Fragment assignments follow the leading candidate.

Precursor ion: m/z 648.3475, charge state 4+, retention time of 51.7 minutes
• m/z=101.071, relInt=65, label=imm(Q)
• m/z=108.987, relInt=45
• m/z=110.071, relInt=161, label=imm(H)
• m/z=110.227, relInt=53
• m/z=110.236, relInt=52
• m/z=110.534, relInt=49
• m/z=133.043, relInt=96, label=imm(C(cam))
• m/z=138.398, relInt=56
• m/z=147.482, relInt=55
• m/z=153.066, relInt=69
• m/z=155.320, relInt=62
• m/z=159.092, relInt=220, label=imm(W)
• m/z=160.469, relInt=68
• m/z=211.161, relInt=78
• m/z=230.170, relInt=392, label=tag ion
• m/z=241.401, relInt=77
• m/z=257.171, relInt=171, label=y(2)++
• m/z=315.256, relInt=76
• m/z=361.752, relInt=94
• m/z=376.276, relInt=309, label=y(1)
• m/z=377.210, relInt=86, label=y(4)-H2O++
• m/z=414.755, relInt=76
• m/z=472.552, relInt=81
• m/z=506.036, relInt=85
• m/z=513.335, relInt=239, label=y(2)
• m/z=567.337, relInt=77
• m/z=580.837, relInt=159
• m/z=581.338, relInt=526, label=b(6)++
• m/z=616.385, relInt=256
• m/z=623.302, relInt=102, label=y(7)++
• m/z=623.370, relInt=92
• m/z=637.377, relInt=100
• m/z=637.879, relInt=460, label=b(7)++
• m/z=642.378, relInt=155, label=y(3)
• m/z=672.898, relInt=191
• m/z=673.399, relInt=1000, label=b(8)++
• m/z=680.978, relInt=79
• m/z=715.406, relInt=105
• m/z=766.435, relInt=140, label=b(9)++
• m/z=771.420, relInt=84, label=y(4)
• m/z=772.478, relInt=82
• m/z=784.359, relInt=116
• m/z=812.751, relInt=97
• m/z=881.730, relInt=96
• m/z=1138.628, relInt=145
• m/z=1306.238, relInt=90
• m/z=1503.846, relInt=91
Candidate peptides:
1. (tmt)-K(tmt)YPNAELAWC(cam)QEEHK(tmt), probability 0.99
PTMs: a TMT 6/10/11-plex tag on the N-terminus, a TMT 6/10/11-plex tag on K1, carbamidomethylation on C10 and a TMT 6/10/11-plex tag on K15; Molecular formula: C108[13C]12H183N26[15N]3O32S; Theoretical neutral mass: 2589.3618 Da; Mass error: -0.4 ppm; Bond coverage: 8 of 14; Protein: 2-oxoglutarate dehydrogenase complex component E1 (OGDH, A0ABI7XWC9); Protein positions: 1139-1153; Observed mass: 2589.361 Da; Stretches of unproven order: K1-E6, C10-Q11

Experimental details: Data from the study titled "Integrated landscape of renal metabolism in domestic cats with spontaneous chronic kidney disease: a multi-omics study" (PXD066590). Sample source (organism): Felis catus. Sample details: material: kidney medulla. Enzyme: trypsin. Which instrument? Orbitrap Fusion Lumos.